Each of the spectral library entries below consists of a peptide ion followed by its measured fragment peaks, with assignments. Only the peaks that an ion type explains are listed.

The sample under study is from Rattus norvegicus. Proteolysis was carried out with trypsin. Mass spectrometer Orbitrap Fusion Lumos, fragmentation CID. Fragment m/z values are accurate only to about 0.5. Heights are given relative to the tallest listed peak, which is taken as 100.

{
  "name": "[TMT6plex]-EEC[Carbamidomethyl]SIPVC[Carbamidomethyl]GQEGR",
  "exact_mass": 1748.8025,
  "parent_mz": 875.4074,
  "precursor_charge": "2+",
  "peak_mz": [359.23,488.26,546.22,648.25,706.34,717.36,735.31,820.53,848.46,866.62,885.43,902.51,1015.53,1044.55,1102.56,1204.58,1262.63,1391.66,1518.70,1575.72],
  "int": [8,14,5,8,10,7,34,26,68,26,5,100,9,14,12,5,21,14,10,4],
  "assignment": ["b1","b2","y5","b3","y6","b4-H2O","b4","a5","b5","precursor-H2O++","y8-NH3","y8","y9","b7","y10","b8","y11","y12","b11","b12"]
}
Estimated confidence: 0.99

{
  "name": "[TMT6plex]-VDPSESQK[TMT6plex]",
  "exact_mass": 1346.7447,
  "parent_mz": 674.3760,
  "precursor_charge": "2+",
  "peak_mz": [301.20,329.25,376.29,444.25,445.20,504.36,591.41,628.23,665.52,720.53,757.36,844.36,904.49,905.50,1019.58],
  "int": [4,7,6,86,3,3,8,3,19,2,5,3,100,7,10],
  "assignment": ["a1","b1","y1","b2","b2 M+1","y2","y3","b4","precursor-H2O++","y4","b5","b6","y6","y6 M+1","y7"]
}
Estimated confidence: 0.99

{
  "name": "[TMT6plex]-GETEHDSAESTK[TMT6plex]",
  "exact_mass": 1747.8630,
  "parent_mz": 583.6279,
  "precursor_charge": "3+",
  "peak_mz": [376.23,392.24,449.82,477.30,478.38,493.35,519.84,528.64,543.47,564.31,565.46,577.76,593.33,627.74,636.90,646.29,675.32,678.22,693.41,694.44,764.33,783.43,851.53,966.45],
  "int": [24,23,91,41,9,73,82,54,7,78,30,100,50,18,35,23,7,12,46,13,28,9,23,11],
  "assignment": ["y1","b5++","b6++","y2","y2 M+1","b7++","b8-H2O++","b8++","y8-H2O++","y3","y3 M+1","precursor-H2O+++","b9++","b10-H2O++","b10++","b4","y4-H2O","b11-H2O++","y4","y4 M+1","y5","b5","y6","y7"]
}
Estimated confidence: 0.99

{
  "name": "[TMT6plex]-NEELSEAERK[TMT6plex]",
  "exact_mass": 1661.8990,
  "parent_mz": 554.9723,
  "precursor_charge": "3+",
  "peak_mz": [266.70,366.80,376.25,457.14,473.35,474.53,515.34,531.31,549.13,596.03,602.30,644.36,660.48,715.42,716.48,802.43,931.47,932.47,1002.46,1131.52],
  "int": [29,100,30,6,21,8,18,54,59,27,45,39,16,36,7,14,40,11,7,13],
  "assignment": ["y2++","y4++","y1","b6-H2O++","b2","b2 M+1","y2-NH3","y7++","precursor-H2O+++","y8++","b3","b9++ or y3-NH3","y9++","b4","b4 M+1","b5","b6","b6 M+1","b7","b8"]
}
Estimated confidence: 0.99